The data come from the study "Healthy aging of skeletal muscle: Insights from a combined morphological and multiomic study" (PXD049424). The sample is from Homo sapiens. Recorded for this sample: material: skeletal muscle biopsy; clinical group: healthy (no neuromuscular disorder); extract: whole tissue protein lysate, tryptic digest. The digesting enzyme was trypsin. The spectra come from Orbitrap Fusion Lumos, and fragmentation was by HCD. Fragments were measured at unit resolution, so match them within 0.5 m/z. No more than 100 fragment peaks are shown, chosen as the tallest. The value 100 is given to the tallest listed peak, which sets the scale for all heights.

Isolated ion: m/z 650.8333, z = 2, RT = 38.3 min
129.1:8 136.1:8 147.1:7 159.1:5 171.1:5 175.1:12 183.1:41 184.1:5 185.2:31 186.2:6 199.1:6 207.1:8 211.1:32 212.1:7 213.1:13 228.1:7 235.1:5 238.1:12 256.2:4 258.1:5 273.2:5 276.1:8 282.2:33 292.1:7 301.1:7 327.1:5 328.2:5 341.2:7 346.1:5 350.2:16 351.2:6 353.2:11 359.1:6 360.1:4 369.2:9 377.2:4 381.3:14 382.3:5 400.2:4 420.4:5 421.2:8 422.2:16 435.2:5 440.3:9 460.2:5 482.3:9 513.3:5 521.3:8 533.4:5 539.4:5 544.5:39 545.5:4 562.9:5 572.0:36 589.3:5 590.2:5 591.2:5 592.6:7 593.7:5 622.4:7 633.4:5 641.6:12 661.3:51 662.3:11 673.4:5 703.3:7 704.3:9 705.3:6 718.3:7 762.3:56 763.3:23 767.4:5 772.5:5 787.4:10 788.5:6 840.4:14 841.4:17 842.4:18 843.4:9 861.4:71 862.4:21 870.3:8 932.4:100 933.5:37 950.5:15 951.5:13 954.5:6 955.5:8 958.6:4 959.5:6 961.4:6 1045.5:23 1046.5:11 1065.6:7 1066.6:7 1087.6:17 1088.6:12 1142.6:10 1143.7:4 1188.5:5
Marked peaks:
b2	159.1
y1	175.1
a3	228.1
b3-H2O	238.1
b3	256.2
a4	341.2
b4	369.2
b5-H2O	422.2
y3	435.2
b5	440.3
b6-H2O	521.3
b6	539.4
y10²⁺	572.0
precursor-H2O²⁺	641.6
y5	661.3
y5+i	662.3
y6	762.3
y6+i	763.3
y7	861.4
y7+i	862.4
y8	932.4
y8+i	933.5
y9	1045.5
y9+i	1046.5
y10	1142.6
y10+i	1143.7
Proposed sequence: GTPLAVTPEMER - 0.99
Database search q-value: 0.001; Species: Homo sapiens; Stretches of unproven order: G1-T2, P8-E9, M10-E11